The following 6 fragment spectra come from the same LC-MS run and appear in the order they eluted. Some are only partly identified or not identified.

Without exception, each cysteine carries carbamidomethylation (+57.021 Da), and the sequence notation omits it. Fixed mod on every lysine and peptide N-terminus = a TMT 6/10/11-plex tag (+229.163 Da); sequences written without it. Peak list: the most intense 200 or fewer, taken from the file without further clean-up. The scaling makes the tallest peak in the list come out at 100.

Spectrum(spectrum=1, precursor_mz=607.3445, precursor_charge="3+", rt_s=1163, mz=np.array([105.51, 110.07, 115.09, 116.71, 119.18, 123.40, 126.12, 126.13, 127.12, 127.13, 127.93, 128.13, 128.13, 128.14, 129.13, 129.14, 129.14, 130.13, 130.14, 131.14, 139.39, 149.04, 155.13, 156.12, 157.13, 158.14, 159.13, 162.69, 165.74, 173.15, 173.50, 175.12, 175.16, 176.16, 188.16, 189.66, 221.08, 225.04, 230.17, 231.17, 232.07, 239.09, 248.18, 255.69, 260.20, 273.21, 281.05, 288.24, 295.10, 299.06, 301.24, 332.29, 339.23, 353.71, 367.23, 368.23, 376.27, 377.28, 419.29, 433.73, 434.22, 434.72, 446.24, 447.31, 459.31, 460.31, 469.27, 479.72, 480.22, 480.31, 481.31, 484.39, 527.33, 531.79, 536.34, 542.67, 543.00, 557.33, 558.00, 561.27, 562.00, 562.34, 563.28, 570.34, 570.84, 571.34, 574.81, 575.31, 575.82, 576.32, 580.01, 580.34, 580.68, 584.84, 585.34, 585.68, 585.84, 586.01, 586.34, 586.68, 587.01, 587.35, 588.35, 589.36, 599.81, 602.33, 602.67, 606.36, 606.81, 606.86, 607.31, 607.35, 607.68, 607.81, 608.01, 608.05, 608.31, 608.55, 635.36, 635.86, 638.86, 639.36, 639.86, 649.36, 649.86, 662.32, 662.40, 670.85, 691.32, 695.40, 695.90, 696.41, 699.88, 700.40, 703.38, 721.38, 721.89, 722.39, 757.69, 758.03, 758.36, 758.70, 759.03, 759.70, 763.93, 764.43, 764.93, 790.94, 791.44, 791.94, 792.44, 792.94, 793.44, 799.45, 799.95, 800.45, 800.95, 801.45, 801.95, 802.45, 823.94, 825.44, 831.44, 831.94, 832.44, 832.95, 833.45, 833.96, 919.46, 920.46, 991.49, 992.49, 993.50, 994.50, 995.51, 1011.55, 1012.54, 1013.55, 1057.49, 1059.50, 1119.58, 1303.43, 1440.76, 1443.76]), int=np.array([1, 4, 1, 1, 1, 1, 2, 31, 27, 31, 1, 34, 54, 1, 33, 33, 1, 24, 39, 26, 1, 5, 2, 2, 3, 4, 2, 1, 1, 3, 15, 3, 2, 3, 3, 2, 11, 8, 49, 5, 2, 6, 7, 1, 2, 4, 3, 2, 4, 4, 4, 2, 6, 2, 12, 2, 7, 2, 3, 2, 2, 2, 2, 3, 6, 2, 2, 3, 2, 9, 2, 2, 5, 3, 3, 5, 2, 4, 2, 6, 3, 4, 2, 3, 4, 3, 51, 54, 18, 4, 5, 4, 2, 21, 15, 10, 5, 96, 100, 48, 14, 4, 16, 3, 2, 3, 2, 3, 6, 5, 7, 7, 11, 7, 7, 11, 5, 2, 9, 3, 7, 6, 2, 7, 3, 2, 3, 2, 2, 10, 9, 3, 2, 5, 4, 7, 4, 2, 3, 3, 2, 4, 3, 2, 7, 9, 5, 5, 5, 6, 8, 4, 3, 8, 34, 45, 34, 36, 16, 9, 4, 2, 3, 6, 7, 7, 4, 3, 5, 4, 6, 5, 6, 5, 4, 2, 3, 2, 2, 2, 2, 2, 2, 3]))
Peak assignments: 110.07 [immonium H]; 126.12 [tag reporter]; 126.13 [tag reporter]; 127.12 [tag reporter]; 127.13 [tag reporter]; 128.13 [tag reporter]; 128.13 [tag reporter]; 128.14 [tag reporter]; 129.13 [tag reporter]; 129.14 [tag reporter]; 129.14 [tag reporter]; 130.13 [tag reporter]; 130.14 [tag reporter]; 131.14 [tag reporter]; 230.17 [whole tag]; 231.17 [whole tag iso1]; 339.23 [a1]; 367.23 [b1]; 368.23 [b1 iso1]; 376.27 [y1]; 377.28 [y1 iso1]; 419.29 [b3 2+]; 459.31 [y2-CH4SO]; 460.31 [y2-CH4SO iso1]; 480.31 [b2]; 481.31 [b2 iso1]; 527.33 [b5 2+]; 584.84 [b6 2+]; 585.34 [b6 2+ iso1]; 585.84 [b6 2+ iso2]; 586.01 [precursor-CH4SO 3+]; 586.34 [precursor-CH4SO 3+ iso1]; 586.68 [precursor-CH4SO 3+ iso2]; 587.01 [precursor-CH4SO 3+ iso3]; 588.35 [y3-CH4SO]; 589.36 [y3-CH4SO iso1]; 607.35 [precursor 3+]; 607.68 [precursor 3+ iso1]; 608.01 [precursor 3+ iso2]; 638.86 [y7-CH4SO 2+]; 639.36 [y7-CH4SO 2+ iso1]; 639.86 [y7-CH4SO 2+ iso2]; 649.36 [b7 2+]; 649.86 [b7 2+ iso1]; 670.85 [y7 2+]; 703.38 [y4-CH4SO]; 919.46 [y6-CH4SO]; 920.46 [y6-CH4SO iso1]
Peptide call: HLKSEDEM[+15.9949]K
Match confidence: probable
Could also be: n/a

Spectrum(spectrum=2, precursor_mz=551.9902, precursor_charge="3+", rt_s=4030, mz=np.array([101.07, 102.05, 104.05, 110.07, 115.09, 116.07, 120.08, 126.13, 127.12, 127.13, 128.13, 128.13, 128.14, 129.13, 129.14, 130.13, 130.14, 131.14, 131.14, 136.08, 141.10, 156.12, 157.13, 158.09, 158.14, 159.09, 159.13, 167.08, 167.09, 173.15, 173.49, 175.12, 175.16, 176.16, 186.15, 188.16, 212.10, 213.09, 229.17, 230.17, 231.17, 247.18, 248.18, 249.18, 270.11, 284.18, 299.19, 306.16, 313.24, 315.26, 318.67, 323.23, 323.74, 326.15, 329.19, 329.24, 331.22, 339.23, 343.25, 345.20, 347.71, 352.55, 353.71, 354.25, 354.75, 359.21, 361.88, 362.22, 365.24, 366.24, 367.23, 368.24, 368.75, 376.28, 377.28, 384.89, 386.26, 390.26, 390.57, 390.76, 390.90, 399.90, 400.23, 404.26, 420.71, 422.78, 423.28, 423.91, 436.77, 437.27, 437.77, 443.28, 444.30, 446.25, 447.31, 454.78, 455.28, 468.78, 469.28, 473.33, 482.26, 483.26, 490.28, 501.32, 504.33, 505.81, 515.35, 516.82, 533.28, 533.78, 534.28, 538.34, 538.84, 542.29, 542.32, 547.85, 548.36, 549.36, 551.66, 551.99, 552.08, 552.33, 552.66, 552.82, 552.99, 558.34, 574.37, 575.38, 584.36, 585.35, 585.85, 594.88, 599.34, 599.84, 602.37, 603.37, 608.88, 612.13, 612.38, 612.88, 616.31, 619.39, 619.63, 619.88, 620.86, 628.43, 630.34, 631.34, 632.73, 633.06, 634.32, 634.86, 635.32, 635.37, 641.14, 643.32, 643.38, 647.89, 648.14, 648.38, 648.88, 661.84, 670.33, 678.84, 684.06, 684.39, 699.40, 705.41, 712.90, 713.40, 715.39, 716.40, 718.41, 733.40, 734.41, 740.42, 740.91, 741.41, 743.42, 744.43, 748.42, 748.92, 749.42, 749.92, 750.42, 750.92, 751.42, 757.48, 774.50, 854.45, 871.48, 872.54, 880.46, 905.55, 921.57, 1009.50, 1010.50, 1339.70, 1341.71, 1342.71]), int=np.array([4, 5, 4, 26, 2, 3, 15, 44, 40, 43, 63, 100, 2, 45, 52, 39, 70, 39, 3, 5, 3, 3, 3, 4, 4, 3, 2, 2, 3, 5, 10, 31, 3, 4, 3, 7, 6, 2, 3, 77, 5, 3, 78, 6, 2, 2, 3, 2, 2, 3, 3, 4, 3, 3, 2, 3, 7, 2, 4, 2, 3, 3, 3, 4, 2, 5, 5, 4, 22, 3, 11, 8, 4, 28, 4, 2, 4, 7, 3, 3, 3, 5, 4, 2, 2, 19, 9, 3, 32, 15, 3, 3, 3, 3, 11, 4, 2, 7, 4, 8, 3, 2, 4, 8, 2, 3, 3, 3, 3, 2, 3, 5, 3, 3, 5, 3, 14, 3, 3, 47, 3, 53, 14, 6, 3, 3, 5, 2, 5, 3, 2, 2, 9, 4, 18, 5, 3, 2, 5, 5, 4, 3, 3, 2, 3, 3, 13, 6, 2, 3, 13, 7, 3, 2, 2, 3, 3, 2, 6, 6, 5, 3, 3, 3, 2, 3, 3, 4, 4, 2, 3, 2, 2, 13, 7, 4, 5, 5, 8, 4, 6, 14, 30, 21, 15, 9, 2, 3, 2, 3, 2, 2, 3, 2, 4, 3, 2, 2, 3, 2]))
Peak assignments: 102.05 [immonium E]; 120.08 [immonium F]; 126.13 [tag reporter]; 127.12 [tag reporter]; 127.13 [tag reporter]; 128.13 [tag reporter]; 128.13 [tag reporter]; 128.14 [tag reporter]; 129.13 [tag reporter]; 129.14 [tag reporter]; 130.13 [tag reporter]; 130.14 [tag reporter]; 131.14 [tag reporter]; 131.14 [tag reporter]; 158.09 [y1-NH3]; 175.12 [y1]; 230.17 [whole tag]; 231.17 [whole tag iso1]; 323.23 [y3 2+]; 323.74 [y3 2+ iso1]; 331.22 [a1]; 359.21 [b1]; 446.25 [b2]; 515.35 [y2-NH3]; 533.28 [b3]; 551.99 [precursor 3+]; 552.33 [precursor 3+ iso1]; 552.66 [precursor 3+ iso2]; 552.99 [precursor 3+ iso3]; 616.31 [b4-H2O]; 628.43 [y3-NH3]; 634.32 [b4]; 648.38 [y9 2+]; 648.88 [y9 2+ iso1]; 733.40 [b5]; 734.41 [b5 iso1]; 740.42 [b9 2+]; 740.91 [b9 2+ iso1]; 741.41 [b9 2+ iso2]; 757.48 [y4-NH3]; 774.50 [y4]; 880.46 [b6]; 921.57 [y5]; 1009.50 [b7]; 1010.50 [b7 iso1]
Peptide call: ESSTVFELKR
Match confidence: confident
Could also be: n/a

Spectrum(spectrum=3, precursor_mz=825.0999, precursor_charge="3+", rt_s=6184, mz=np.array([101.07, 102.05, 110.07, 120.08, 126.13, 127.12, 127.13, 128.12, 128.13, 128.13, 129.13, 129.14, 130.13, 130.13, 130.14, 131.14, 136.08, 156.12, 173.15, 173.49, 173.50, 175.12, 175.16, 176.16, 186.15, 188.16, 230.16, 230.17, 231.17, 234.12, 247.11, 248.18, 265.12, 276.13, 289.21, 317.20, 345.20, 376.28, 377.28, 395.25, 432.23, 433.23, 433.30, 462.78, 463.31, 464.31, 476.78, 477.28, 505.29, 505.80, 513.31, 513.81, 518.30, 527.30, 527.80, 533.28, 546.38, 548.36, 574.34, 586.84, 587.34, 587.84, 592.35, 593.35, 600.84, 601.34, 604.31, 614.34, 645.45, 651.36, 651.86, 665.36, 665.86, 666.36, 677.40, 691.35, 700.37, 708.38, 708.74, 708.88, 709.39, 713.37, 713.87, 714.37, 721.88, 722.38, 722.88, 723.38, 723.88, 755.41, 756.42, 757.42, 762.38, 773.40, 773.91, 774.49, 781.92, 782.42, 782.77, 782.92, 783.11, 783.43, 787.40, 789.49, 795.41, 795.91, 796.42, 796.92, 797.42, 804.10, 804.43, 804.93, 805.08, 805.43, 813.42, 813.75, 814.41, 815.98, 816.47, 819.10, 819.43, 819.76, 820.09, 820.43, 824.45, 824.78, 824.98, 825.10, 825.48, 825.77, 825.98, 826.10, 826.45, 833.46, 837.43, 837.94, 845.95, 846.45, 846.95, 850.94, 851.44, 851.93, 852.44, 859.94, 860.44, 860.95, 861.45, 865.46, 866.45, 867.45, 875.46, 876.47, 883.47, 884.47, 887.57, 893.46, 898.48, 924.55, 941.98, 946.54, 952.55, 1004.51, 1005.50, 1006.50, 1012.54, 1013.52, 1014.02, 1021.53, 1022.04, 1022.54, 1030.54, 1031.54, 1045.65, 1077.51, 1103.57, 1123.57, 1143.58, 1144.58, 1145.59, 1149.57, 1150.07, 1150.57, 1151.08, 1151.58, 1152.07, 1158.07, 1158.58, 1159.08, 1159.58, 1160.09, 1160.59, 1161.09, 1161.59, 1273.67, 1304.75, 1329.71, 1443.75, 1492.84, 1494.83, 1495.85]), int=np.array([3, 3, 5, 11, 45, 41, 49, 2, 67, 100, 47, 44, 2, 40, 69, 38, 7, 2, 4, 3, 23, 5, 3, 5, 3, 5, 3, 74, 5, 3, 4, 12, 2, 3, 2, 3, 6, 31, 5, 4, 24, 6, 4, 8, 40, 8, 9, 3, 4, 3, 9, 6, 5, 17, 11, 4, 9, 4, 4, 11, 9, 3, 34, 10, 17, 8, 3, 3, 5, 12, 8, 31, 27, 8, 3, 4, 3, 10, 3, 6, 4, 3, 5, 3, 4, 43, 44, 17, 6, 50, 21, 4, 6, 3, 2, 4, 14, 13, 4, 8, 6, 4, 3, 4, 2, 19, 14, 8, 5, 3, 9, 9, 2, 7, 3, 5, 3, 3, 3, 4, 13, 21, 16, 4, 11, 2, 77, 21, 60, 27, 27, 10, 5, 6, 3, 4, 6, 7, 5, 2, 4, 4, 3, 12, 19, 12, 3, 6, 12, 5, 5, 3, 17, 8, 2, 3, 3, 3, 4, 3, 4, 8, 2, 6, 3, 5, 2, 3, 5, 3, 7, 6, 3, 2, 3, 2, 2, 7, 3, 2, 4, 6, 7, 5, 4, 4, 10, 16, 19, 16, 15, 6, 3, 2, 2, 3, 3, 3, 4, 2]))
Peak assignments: 101.07 [immonium Q]; 102.05 [immonium E]; 120.08 [immonium F]; 126.13 [tag reporter]; 127.12 [tag reporter]; 127.13 [tag reporter]; 128.12 [tag reporter]; 128.13 [tag reporter]; 128.13 [tag reporter]; 129.13 [tag reporter]; 129.14 [tag reporter]; 130.13 [tag reporter]; 130.13 [tag reporter]; 130.14 [tag reporter]; 131.14 [tag reporter]; 136.08 [immonium Y]; 230.17 [whole tag]; 231.17 [whole tag iso1]; 247.11 [YT-H2O internal]; 265.12 [YT internal]; 276.13 [FQ internal]; 289.21 [a1]; 317.20 [b1]; 376.28 [y1]; 377.28 [y1 iso1]; 395.25 [b3 2+]; 432.23 [b2]; 433.23 [b2 iso1]; 463.31 [y2]; 464.31 [y2 iso1]; 476.78 [b4 2+]; 477.28 [b4 2+ iso1]; 518.30 [b5-H2O 2+]; 527.30 [b5 2+]; 527.80 [b5 2+ iso1]; 574.34 [y3-H2O]; 592.35 [y3]; 593.35 [y3 iso1]; 600.84 [b6 2+]; 601.34 [b6 2+ iso1]; 665.36 [b7 2+]; 665.86 [b7 2+ iso1]; 666.36 [b7 2+ iso2]; 713.37 [b8-H2O 2+]; 713.87 [b8-NH3 2+]; 714.37 [b8-NH3 2+ iso1]; 722.38 [b8 2+]; 722.88 [b8 2+ iso1]; 723.38 [b8 2+ iso2]; 723.88 [b8 2+ iso3]; 755.41 [y4]; 756.42 [y4 iso1]; 757.42 [y4 iso2]; 787.40 [b9-NH3 2+]; 789.49 [b3]; 795.91 [b9 2+]; 796.42 [b9 2+ iso1]; 796.92 [b9 2+ iso2]; 797.42 [b9 2+ iso3]; 819.10 [precursor-H2O 3+]; 819.43 [precursor-NH3 3+]; 819.76 [precursor-NH3 3+ iso1]; 820.09 [precursor-NH3 3+ iso2]; 820.43 [precursor-NH3 3+ iso3]; 825.10 [precursor 3+]; 850.94 [b10-H2O 2+]; 851.44 [b10-NH3 2+]; 851.93 [b10-NH3 2+ iso1]; 852.44 [b10-NH3 2+ iso2]; 859.94 [b10 2+]; 860.44 [b10 2+ iso1]; 860.95 [b10 2+ iso2]; 861.45 [b10 2+ iso3]; 865.46 [y5-H2O]; 866.45 [y5-NH3]; 867.45 [y5-NH3 iso1]; 883.47 [y5]; 884.47 [y5 iso1]; 924.55 [a4]; 952.55 [b4]; 1012.54 [y6-H2O]; 1013.52 [y6-NH3]; 1021.53 [y12 2+]; 1022.04 [y12 2+ iso1]; 1022.54 [y12 2+ iso2]; 1030.54 [y6]; 1031.54 [y6 iso1]; 1144.58 [y7]; 1145.59 [y7 iso1]; 1329.71 [b7]; 1443.75 [b8]
Peptide call: SDKYTFENFQYESK
Match confidence: confident
Could also be: n/a

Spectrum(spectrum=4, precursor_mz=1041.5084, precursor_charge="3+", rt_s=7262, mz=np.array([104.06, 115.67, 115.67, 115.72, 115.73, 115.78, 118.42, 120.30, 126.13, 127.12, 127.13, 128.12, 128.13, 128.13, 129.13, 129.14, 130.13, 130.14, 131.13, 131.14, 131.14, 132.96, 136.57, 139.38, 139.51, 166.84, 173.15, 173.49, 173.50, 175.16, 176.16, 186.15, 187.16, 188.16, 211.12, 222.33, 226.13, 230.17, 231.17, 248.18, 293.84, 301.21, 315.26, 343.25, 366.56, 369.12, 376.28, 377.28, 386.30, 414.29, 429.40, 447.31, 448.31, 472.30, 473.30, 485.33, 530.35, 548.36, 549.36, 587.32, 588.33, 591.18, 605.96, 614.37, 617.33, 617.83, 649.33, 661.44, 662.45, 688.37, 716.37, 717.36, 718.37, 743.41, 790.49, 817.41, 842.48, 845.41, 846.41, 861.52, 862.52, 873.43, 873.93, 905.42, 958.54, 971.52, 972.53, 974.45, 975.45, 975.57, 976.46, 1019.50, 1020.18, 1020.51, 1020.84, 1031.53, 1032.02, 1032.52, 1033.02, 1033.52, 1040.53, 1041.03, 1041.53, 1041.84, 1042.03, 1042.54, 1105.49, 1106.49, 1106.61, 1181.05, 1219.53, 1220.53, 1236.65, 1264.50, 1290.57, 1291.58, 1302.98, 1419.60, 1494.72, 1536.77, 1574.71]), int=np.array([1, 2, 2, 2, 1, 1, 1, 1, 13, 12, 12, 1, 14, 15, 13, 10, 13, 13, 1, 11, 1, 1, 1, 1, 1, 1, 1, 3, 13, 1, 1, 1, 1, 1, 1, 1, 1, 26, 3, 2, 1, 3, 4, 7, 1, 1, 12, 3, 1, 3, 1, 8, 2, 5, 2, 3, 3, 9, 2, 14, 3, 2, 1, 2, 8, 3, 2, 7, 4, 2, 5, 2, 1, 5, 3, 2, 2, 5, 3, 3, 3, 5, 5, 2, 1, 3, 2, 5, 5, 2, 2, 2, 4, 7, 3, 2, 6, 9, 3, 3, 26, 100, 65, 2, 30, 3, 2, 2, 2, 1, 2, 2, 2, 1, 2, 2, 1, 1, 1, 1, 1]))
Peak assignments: 126.13 [tag reporter]; 127.12 [tag reporter]; 127.13 [tag reporter]; 128.12 [tag reporter]; 128.13 [tag reporter]; 128.13 [tag reporter]; 129.13 [tag reporter]; 129.14 [tag reporter]; 130.13 [tag reporter]; 130.14 [tag reporter]; 131.13 [tag reporter]; 131.14 [tag reporter]; 131.14 [tag reporter]; 230.17 [whole tag]; 231.17 [whole tag iso1]; 301.21 [b1]; 376.28 [y1]; 377.28 [y1 iso1]; 386.30 [a2]; 414.29 [b2]; 485.33 [b3]; 530.35 [y3]; 614.37 [b4]; 617.33 [y9-CH4SO 2+]; 617.83 [y9-CH4SO 2+ iso1]; 649.33 [y9 2+]; 743.41 [b5]; 842.48 [b6]; 873.43 [y14-CH4SO 2+]; 873.93 [y14-CH4SO 2+ iso1]; 905.42 [y14 2+]; 971.52 [b7]; 972.53 [b7 iso1]; 1020.18 [precursor-CH4SO 3+]; 1020.51 [precursor-CH4SO 3+ iso1]; 1020.84 [precursor-CH4SO 3+ iso2]
Peptide call: ALAEEVEVQDGPNEDGEMFM[+15.9949]RPGK
Match confidence: possible
Could also be: ALAEEVEVQDGPNEDGEM[+15.9949]FMRPGK, unlikely
Another precursor seems to contribute: LEDEEEMNAELTAK [z=2] - 447.31 [y2]; 472.30 [b2]; 548.36 [y3]; 587.32 [b3]; 661.44 [y4]; 716.37 [b4]; 790.49 [y5]; 845.41 [b5]; 861.52 [y6]; 974.45 [b6]; 975.57 [y7]; 1105.49 [b7]; 1219.53 [b8]; 1290.57 [b9]

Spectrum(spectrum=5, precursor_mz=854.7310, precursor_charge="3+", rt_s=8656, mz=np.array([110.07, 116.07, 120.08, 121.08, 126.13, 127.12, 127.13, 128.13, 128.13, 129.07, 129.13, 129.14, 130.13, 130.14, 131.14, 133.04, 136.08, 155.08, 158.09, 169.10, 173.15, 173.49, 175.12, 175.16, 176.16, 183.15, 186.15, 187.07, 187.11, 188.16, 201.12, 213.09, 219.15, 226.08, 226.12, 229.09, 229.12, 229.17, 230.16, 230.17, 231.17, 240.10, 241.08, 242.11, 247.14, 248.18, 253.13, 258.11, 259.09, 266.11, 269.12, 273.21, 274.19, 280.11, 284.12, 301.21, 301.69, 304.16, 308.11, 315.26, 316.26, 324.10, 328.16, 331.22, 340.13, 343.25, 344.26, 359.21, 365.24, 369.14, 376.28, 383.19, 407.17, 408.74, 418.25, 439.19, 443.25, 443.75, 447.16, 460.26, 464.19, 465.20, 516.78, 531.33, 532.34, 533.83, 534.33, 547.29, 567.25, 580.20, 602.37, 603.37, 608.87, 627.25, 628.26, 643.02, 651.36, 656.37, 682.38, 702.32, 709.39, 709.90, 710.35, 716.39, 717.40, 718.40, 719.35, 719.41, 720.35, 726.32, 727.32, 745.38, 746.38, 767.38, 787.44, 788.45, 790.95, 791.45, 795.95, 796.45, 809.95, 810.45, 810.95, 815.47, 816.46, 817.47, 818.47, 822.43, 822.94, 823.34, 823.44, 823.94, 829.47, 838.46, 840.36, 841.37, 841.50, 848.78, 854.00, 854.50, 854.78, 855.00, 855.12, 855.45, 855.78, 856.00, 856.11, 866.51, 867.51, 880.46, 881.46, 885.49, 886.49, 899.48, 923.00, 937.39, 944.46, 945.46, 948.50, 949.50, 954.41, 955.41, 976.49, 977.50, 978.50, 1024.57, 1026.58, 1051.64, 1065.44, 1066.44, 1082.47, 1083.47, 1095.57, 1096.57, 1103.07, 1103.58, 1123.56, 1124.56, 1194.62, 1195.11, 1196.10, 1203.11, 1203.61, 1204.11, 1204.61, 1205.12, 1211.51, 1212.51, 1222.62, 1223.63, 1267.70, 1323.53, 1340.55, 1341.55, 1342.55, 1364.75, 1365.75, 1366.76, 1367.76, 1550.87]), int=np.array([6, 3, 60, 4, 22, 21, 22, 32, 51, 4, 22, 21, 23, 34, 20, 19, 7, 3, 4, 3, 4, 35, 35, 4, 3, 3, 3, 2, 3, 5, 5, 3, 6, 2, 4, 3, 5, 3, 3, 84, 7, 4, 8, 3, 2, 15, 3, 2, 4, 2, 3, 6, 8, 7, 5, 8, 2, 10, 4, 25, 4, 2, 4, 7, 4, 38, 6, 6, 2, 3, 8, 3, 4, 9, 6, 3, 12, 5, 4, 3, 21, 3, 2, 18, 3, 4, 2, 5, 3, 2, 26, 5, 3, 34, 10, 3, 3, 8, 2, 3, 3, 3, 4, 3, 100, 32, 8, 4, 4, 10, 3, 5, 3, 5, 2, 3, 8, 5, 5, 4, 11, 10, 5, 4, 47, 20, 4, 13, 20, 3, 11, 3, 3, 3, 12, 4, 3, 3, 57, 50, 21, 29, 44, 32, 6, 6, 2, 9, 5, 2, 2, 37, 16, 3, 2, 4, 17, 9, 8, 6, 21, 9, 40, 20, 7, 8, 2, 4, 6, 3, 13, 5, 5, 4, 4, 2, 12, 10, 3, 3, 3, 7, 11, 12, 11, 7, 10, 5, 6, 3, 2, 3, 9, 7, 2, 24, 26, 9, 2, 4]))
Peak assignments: 120.08 [immonium F]; 121.08 [immonium F iso1]; 126.13 [tag reporter]; 127.12 [tag reporter]; 127.13 [tag reporter]; 128.13 [tag reporter]; 128.13 [tag reporter]; 129.13 [tag reporter]; 129.14 [tag reporter]; 130.13 [tag reporter]; 130.14 [tag reporter]; 131.14 [tag reporter]; 133.04 [immonium C(cam)]; 136.08 [immonium Y]; 158.09 [y1-NH3]; 175.12 [y1]; 187.07 [AD internal]; 201.12 [SL internal]; 219.15 [FV-CO internal]; 229.09 [NN internal]; 229.12 [VE internal]; 230.17 [whole tag]; 231.17 [whole tag iso1]; 240.10 [EQ-H2O internal]; 241.08 [EE-H2O internal]; 247.14 [FV internal]; 258.11 [EQ internal]; 259.09 [EE internal]; 280.11 [CF-CO internal]; 304.16 [y2]; 308.11 [CF internal]; 324.10 [YC internal]; 328.16 [NNV internal]; 331.22 [b1]; 407.17 [VCF internal]; 418.25 [b2]; 447.16 [y3-NH3]; 464.19 [y3]; 465.20 [y3 iso1]; 531.33 [b3]; 532.34 [b3 iso1]; 602.37 [b4]; 603.37 [b4 iso1]; 627.25 [y4]; 628.26 [y4 iso1]; 717.40 [b5]; 718.40 [b5 iso1]; 719.41 [b5 iso2]; 726.32 [y5]; 727.32 [y5 iso1]; 816.46 [b6]; 817.47 [b6 iso1]; 818.47 [b6 iso2]; 823.34 [y6-NH3]; 840.36 [y6]; 841.37 [y6 iso1]; 937.39 [y7-NH3]; 948.50 [a7]; 949.50 [a7 iso1]; 954.41 [y7]; 955.41 [y7 iso1]; 976.49 [b7]; 977.50 [b7 iso1]; 978.50 [b7 iso2]; 1065.44 [y8-NH3]; 1066.44 [y8-NH3 iso1]; 1082.47 [y8]; 1083.47 [y8 iso1]; 1095.57 [a8]; 1096.57 [a8 iso1]; 1123.56 [b8]; 1124.56 [b8 iso1]; 1211.51 [y9]; 1212.51 [y9 iso1]; 1222.62 [b9]; 1223.63 [b9 iso1]; 1323.53 [y10-NH3]; 1340.55 [y10]; 1341.55 [y10 iso1]; 1342.55 [y10 iso2]
Peptide call: TSLADVCFVEEQNNVYCER
Match confidence: confident
Could also be: n/a

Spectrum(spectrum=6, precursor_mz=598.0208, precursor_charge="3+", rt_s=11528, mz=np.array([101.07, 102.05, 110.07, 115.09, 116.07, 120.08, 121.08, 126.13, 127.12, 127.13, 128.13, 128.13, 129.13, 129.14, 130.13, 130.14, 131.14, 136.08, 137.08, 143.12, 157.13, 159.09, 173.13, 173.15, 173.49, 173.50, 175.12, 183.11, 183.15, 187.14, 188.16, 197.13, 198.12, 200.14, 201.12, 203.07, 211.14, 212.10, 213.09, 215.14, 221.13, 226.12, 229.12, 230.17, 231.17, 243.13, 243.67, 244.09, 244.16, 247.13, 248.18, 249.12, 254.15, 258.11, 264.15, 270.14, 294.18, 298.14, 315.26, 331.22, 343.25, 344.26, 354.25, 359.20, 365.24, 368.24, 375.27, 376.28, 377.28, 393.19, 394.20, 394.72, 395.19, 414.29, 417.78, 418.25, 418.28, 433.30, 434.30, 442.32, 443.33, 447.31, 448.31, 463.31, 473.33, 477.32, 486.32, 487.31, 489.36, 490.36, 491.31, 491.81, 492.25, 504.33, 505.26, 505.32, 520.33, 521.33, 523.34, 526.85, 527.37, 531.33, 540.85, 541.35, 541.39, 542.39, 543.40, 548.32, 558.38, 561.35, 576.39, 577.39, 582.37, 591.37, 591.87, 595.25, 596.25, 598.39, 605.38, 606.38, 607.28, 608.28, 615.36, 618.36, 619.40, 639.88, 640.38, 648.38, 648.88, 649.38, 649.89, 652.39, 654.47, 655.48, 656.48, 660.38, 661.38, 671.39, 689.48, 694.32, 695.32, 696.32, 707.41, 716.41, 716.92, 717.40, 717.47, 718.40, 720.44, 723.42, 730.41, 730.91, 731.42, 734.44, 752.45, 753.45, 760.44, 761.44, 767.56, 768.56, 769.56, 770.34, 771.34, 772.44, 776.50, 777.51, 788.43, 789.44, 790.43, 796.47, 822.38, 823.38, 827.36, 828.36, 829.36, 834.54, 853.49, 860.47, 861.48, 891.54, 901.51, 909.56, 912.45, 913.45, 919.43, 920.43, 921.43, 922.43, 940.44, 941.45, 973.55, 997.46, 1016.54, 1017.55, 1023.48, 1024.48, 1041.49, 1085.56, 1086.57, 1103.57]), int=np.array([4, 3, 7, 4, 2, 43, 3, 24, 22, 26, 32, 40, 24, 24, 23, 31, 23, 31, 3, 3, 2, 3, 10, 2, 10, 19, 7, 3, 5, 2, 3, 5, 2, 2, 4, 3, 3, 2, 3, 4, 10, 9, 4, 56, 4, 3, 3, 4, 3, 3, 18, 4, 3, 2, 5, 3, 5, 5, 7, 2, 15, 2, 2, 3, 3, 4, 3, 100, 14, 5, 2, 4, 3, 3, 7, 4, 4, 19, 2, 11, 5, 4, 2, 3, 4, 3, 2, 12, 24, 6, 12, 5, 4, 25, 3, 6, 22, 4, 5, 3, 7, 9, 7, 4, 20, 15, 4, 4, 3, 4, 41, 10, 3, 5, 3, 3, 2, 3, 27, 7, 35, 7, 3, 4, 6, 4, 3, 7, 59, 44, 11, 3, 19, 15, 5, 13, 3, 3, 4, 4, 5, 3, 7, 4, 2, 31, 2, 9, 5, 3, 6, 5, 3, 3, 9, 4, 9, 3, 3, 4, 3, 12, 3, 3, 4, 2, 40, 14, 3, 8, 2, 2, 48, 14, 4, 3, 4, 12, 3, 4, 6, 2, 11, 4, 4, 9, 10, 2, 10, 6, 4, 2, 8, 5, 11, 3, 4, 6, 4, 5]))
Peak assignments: 102.05 [immonium E]; 126.13 [tag reporter]; 127.12 [tag reporter]; 127.13 [tag reporter]; 128.13 [tag reporter]; 128.13 [tag reporter]; 129.13 [tag reporter]; 129.14 [tag reporter]; 130.13 [tag reporter]; 130.14 [tag reporter]; 131.14 [tag reporter]; 230.17 [whole tag]; 231.17 [whole tag iso1]; 258.11 [EGA internal]; 331.22 [b1]; 376.28 [y1]; 377.28 [y1 iso1]; 418.25 [b2]; 489.36 [y2]; 490.36 [y2 iso1]; 531.33 [b3]; 558.38 [y3-H2O]; 576.39 [y3]; 577.39 [y3 iso1]; 660.38 [b4]; 661.38 [b4 iso1]; 689.48 [y4]; 717.40 [b5]; 718.40 [b5 iso1]; 760.44 [a6]; 761.44 [a6 iso1]; 776.50 [y5]; 777.51 [y5 iso1]; 788.43 [b6]; 789.44 [b6 iso1]; 790.43 [b6 iso2]; 891.54 [y6]; 901.51 [b7]; 1016.54 [b8]; 1017.55 [b8 iso1]; 1085.56 [b9-H2O]; 1086.57 [b9-H2O iso1]; 1103.57 [b9]
Peptide call: TSLEGALDSLSLK
Match confidence: confident
Could also be: n/a

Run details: Sample: Sus scrofa domesticus. Conditions of this sample: strain: Large White; material: myocardial tissue. For digestion, trypsin was used. Measured on Orbitrap Fusion (HCD).